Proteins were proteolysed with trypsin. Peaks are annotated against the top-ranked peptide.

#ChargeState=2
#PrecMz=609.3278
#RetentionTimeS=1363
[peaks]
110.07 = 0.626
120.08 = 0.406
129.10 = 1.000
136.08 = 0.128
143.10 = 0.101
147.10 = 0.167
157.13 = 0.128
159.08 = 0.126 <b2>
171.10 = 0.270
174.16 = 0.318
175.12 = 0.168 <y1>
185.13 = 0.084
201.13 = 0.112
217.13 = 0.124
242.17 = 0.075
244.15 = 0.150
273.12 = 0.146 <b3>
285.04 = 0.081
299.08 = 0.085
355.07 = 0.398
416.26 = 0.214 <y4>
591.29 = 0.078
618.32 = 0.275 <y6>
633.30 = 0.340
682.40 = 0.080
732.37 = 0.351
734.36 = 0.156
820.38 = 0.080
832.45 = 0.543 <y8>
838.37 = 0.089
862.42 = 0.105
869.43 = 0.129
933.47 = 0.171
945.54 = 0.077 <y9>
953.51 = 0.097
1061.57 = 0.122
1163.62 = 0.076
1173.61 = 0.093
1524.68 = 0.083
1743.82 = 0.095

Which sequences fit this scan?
{"SANITISN[Deamidated]AIGR": "98%"}